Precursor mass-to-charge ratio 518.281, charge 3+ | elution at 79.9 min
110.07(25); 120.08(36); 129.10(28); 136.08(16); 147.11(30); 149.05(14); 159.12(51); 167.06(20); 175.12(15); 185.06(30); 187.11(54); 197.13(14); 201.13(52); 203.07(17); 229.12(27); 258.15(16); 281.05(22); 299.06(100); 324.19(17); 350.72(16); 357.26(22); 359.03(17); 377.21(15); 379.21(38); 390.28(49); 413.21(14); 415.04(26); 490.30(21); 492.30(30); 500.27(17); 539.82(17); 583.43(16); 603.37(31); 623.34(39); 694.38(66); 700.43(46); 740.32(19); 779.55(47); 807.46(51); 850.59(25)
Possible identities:
- DDMIHQLPLLTEK (0.99)
Formula: C68H113N17O22S; Share of listed intensity explained: 21%; Backbone bonds with an ion: 6 of 12; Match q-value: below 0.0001; From protein: Nuclear pore complex protein Nup205 (NUP205, Q92621); Position in protein: 292-304; Organism: Homo sapiens; Neutral mass: 1551.821 Da; Residues the ladder does not order: D1-I4, H5-Q6, P8-L9, T11-E12
Matched peaks:
ion	m/z
y1	147.11
y3	377.21
y4	490.30
y6	700.43
y6++	350.72
y9++	539.82
b6	740.32
y1-H2O	129.10
y2-H2O	258.15
a2	203.07
H immonium	110.07

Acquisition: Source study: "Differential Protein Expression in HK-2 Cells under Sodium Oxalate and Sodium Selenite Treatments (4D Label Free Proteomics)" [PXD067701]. The biological material was derived from Homo sapiens. Sample details: strain: HK-2; material: cells. The proteins had been digested by trypsin. Mass spectrometer Q Exactive, fragmentation HCD.